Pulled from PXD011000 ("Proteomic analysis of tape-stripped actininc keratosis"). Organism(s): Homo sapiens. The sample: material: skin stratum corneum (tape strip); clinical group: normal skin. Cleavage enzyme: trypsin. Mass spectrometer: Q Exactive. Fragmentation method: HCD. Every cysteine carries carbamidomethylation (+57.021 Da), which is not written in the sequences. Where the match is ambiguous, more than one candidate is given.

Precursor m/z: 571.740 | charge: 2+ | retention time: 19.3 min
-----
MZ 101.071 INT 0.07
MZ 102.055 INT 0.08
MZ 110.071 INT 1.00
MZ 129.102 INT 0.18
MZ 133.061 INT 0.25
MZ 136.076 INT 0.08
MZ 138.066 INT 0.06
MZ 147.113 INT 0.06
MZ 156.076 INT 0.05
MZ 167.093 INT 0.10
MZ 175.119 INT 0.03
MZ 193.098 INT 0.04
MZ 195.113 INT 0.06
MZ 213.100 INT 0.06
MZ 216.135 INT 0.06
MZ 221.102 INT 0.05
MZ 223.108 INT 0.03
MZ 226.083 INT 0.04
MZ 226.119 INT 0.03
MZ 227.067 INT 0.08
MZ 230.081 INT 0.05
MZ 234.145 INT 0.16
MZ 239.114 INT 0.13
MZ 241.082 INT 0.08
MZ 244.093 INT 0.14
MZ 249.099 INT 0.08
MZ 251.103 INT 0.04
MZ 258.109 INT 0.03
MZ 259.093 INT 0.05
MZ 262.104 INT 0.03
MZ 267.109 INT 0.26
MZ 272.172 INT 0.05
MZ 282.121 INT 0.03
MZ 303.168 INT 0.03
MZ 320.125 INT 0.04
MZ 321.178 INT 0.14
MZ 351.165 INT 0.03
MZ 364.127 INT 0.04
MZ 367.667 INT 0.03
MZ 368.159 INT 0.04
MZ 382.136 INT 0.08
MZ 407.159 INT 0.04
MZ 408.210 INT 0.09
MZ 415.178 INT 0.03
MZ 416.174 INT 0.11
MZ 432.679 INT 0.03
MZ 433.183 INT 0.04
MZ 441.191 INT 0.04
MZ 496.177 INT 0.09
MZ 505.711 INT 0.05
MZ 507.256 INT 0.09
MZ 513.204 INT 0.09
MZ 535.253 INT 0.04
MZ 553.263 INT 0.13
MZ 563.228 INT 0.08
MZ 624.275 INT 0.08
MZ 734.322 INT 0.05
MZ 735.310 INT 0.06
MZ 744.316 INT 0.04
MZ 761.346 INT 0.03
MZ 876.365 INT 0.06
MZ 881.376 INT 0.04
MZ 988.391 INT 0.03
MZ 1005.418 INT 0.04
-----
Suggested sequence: HEDNKQEEN - very strong, 99%
PTMs: none
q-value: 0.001
Source protein: Filaggrin (FLG, P20930)
Location: 110-118
Precursor neutral mass: 1141.465 Da
Order not shown by the fragments: Q6-E7
Annotation:
imm(Q) 101.07
imm(E) 102.06
imm(H) 110.07
y1 133.06
a2 239.11
int. EE-18 241.08
y2-18 244.09
b2-18 249.10
int. QE 258.11
int. EE 259.09
y2 262.10
b2 267.11
b3-18 364.13
b6-18^2+ 367.67
b6-17^2+ 368.16
b3 382.14
b7-17^2+ 432.68
b7^2+ 441.19
b4 496.18
b8^2+ 505.71
precursor-17^2+ 563.23
b5 624.28
b6-18 734.32
b6-17 735.31
y6-17 744.32
y6 761.35
y7 876.37
b7 881.38
y8-17 988.39
y8 1005.42